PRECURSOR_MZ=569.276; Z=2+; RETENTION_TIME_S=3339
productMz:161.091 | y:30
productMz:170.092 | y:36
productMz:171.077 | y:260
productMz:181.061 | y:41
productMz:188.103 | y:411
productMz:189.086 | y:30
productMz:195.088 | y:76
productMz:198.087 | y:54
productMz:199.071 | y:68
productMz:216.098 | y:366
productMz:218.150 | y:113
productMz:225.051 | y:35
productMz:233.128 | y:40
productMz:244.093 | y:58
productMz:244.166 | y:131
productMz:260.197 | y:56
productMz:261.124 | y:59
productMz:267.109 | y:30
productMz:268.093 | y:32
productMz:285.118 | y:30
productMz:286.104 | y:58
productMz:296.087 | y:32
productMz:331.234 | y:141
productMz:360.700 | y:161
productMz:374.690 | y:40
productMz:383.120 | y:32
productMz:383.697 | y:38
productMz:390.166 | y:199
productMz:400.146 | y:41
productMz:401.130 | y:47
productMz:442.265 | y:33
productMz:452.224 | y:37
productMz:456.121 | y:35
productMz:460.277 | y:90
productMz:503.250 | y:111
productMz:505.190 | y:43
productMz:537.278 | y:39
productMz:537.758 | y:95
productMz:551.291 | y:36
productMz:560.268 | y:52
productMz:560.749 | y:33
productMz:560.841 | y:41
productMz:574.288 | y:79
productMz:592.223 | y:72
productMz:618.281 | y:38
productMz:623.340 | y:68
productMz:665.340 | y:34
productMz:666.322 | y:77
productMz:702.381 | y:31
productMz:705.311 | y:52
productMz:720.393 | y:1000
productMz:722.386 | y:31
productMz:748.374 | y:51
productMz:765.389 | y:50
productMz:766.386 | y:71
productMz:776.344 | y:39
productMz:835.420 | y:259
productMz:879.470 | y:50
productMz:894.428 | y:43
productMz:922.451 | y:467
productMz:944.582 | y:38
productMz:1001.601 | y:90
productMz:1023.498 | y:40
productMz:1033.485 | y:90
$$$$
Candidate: NTSDPYELAK - 99%
Modifications: none
Monoisotopic mass: 1136.5350 Da
Explained intensity: 71%
Bond coverage: 8 of 9
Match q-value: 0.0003
Protein's organism: Aquifex aeolicus
Precursor neutral mass: 1136.537 Da
Cleavage: one end was not made by the enzyme
Order not fixed by the main ion series: A9-K10
Annotated peaks:
m/z 161.091: int(TS-CO)
m/z 171.077: int(TS-H2O)
m/z 188.103: a2+
m/z 189.086: int(TS)
m/z 198.087: b2-H2O+
m/z 199.071: b2-NH3+
m/z 216.098: b2+
m/z 218.150: y2+
m/z 233.128: int(PY-CO)
m/z 261.124: int(PY)
m/z 285.118: b3-H2O+
m/z 286.104: b3-NH3+
m/z 331.234: y3+
m/z 360.700: y6++
m/z 390.166: int(PYE)
m/z 400.146: b4-H2O+
m/z 401.130: b4-NH3+
m/z 442.265: y4-H2O+
m/z 460.277: y4+
m/z 503.250: y9-H2O++
m/z 505.190: int(DPYE)
m/z 560.268: precursor-H2O++
m/z 574.288: int(PYELA)
m/z 623.340: y5+
m/z 702.381: y6-H2O+
m/z 720.393: y6+
m/z 835.420: y7+
m/z 922.451: y8+
m/z 1023.498: y9+

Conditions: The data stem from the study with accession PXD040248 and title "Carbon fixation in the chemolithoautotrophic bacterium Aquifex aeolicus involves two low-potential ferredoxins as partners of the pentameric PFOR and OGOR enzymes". organism=Aquifex aeolicus. Experimental condition: strain: VF5; material: cells; medium: SME mineral medium with thiosulfate under H2/CO2; time: late exponential phase; extract: total protein extract (5% SDS), S-Trap digestion. Digestion was done with trypsin. MS2 spectra: HCD, acquired on Q Exactive.